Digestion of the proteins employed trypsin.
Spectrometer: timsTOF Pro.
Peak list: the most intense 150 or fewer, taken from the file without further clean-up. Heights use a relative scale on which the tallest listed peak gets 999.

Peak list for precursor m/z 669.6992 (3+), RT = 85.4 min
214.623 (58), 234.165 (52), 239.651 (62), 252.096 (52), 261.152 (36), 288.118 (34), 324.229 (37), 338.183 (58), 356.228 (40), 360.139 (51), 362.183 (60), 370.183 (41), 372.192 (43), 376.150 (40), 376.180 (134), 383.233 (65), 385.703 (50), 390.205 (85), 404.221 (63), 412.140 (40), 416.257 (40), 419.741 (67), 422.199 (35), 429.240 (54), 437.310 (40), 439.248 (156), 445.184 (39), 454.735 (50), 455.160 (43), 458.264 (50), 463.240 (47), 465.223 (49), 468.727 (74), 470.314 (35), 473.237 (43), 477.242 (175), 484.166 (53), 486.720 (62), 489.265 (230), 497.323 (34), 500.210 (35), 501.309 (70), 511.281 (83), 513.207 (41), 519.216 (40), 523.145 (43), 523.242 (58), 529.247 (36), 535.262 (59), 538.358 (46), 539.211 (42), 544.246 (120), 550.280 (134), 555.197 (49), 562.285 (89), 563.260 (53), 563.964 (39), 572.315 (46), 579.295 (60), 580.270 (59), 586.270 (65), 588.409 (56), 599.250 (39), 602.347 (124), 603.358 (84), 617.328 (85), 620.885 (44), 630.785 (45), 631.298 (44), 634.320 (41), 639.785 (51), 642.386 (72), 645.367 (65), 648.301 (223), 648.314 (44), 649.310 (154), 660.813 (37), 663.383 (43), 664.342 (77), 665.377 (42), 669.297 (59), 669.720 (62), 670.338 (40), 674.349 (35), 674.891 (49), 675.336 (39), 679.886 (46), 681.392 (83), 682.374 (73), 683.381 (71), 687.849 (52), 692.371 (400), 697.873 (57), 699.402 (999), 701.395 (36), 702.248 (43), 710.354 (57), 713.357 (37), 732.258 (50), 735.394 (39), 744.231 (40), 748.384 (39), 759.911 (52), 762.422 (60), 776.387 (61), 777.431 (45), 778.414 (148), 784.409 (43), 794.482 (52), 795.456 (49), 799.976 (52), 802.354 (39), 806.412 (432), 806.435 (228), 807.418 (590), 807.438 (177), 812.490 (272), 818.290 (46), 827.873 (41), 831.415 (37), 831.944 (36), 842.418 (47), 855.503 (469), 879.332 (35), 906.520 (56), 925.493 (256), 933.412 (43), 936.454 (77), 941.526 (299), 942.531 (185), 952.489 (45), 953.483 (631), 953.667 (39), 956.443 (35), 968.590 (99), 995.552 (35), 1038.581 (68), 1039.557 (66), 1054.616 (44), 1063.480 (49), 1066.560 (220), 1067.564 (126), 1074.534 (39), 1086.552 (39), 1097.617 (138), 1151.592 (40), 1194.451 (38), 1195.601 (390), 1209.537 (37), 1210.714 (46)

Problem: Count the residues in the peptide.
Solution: Length: 17 residues.

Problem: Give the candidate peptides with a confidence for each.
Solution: {"RFSSTLNFIEIPIIDNK": 0.99}

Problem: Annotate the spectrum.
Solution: 261.152 = y2; 324.229 = internal IPI; 376.180 = y3; 437.310 = internal IPII; 468.727 = b8-NH3++; 477.242 = b8++; 489.265 = y4; 579.295 = b5; 602.347 = y5; 674.349 = b6-H2O; 675.336 = b6-NH3; 681.392 = y6-H2O; 682.374 = y6-NH3; 692.371 = b6; 699.402 = y6; 759.911 = b13++; 778.414 = a7; 794.482 = y7-H2O; 795.456 = y7-NH3; 806.412 = b7; 812.490 = y7; 936.454 = b8-NH3; 941.526 = y8; 942.531 = y8 isotope; 953.483 = b8; 1054.616 = y9; 1066.560 = b9; 1067.564 = b9 isotope; 1195.601 = b10

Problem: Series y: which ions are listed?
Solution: y2, y3, y4, y5, y6, y7, y8 and y9.

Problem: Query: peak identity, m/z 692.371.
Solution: Ion b6 is the peak at m/z 692.371: the first 6 residues (RFSSTL), charge 1+.

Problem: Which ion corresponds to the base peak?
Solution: At m/z 699.402: y6, corresponding to the last 6 residues (PIIDNK), charge 1+.